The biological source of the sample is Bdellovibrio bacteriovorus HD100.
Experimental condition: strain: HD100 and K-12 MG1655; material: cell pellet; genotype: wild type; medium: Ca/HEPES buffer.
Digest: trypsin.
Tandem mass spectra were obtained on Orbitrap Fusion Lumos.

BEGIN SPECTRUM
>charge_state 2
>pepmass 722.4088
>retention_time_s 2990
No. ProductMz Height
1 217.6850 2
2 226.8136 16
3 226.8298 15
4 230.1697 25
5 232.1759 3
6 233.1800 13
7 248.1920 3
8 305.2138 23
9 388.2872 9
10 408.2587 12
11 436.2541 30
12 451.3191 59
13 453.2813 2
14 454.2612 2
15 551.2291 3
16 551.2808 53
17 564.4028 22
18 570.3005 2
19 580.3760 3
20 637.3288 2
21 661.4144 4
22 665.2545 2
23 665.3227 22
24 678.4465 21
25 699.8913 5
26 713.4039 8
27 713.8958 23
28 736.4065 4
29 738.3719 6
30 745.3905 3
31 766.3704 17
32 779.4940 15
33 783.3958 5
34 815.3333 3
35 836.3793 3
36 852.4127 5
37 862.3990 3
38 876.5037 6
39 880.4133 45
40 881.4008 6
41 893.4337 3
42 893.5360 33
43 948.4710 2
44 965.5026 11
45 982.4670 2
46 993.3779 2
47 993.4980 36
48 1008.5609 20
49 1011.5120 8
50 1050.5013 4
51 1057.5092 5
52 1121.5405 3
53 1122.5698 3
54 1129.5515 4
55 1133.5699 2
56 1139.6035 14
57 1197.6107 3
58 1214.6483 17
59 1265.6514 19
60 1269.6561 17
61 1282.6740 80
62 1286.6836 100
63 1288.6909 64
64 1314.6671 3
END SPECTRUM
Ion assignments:
y1: 451.3191
y2: 564.4028
y3: 678.4465
y4: 779.4940
y5: 893.5360
y6: 1008.5609
b1: 436.2541
b2: 551.2808
b3: 665.3227
b4: 766.3704
b5: 880.4133
b6: 993.4980
y3-NH3: 661.4144
y5-NH3: 876.5037
b5-H2O: 862.3990
a1: 408.2587
a3: 637.3288
a4: 738.3719
a5: 852.4127
a6: 965.5026
p-H2O++: 713.4039
p-NH3++: 713.8958
intact tag: 305.2138
Proposed peptide: (+304.21)-MDNTNLK(+304.21)
Est. probability: 99%
Intensity explained: 50%
Cleavages seen: 6 of 6
Protein match: Pyruvate dehydrogenase E1 component (ace, Q6MQR6)
Neutral mass: 1442.803 Da
Order not fixed by the main ion series: none